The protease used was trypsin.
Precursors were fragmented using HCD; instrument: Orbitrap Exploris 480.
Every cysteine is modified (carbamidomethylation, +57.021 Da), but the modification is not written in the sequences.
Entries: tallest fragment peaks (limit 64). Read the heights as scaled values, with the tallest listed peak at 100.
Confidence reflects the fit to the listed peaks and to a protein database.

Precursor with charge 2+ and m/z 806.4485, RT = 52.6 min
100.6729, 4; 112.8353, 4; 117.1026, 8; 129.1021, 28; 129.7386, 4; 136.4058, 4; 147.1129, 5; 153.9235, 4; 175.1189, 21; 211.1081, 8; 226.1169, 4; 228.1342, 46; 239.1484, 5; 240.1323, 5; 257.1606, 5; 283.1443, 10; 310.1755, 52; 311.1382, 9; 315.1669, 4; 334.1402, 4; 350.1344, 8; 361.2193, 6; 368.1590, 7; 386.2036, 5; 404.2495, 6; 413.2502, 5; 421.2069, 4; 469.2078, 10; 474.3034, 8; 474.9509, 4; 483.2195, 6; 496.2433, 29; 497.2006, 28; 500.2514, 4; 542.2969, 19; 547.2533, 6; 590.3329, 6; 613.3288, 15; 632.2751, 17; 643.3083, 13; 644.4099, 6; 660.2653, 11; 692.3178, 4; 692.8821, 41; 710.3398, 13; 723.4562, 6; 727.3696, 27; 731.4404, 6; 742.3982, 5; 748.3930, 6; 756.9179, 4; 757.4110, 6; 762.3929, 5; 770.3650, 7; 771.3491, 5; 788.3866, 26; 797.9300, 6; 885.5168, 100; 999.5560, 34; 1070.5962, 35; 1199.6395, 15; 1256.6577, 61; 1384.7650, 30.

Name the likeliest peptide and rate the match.
VQKGEANPGSAVLSVR (99%)

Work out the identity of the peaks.
175.1189 y1, 361.2193 y3, 474.3034 y4, 644.4099 y6, 731.4404 y7, 885.5168 y9, 999.5560 y10, 1070.5962 y11, 1199.6395 y12, 1256.6577 y13, 1384.7650 y14, 692.8821 y14^2, 756.9179 y15^2, 228.1342 b2, 413.2502 b4, 542.2969 b5, 613.3288 b6, 727.3696 b7, 257.1606 y2-NH3, 748.3930 y15-NH3^2, 211.1081 b2-NH3, 710.3398 b7-NH3, 797.9300 p-NH3^2, 315.1669 int. KGE, 386.2036 int. KGEA